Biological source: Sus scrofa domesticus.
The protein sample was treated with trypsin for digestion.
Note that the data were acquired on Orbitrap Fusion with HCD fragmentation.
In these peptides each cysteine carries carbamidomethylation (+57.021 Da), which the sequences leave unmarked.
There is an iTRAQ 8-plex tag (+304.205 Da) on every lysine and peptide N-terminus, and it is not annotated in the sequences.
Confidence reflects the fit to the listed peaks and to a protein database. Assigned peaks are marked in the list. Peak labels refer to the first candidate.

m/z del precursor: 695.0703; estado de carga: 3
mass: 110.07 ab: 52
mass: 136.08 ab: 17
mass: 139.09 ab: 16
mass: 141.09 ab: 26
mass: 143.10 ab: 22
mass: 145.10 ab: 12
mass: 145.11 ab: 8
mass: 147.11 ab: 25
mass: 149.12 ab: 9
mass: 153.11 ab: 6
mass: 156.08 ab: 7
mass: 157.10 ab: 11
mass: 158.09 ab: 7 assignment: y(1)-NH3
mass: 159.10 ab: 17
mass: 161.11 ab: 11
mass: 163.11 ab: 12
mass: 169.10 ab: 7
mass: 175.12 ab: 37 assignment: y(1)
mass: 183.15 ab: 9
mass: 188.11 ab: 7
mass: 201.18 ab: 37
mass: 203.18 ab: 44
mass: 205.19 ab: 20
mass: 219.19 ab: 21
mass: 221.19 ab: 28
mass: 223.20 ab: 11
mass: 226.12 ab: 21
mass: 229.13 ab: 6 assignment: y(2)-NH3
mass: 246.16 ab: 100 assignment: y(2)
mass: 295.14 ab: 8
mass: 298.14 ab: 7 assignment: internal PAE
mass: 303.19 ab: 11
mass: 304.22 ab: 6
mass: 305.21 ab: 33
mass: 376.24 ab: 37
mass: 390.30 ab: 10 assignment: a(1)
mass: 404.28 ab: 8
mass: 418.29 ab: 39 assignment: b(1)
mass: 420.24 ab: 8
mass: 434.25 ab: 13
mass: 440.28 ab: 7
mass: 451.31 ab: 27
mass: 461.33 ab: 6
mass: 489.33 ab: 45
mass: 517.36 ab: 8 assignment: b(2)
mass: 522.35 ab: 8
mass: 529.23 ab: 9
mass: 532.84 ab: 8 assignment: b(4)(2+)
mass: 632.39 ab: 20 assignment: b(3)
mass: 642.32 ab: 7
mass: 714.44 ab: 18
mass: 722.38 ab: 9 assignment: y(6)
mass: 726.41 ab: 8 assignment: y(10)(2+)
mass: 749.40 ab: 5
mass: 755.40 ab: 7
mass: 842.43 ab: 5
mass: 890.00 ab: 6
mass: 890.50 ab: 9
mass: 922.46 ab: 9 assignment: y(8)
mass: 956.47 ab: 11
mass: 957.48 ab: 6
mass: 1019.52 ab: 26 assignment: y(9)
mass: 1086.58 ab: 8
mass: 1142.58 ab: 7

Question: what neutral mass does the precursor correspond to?
(m/z − 1.00728) × 3 = 2082.189 Da.

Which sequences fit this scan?
IVDKPAEFTIDAR (0.99)

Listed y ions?
y1, y2, y6, y8, y9 and y10.

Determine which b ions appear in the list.
b1, b2, b3 and b4.

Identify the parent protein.
Filamin C (FLNC, A0A8D0QL10), residues 705 to 717; the same sequence is also encoded elsewhere (other genes: 10).

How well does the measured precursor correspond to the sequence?
Theoretical m/z 695.0718; mass error -2.1 ppm.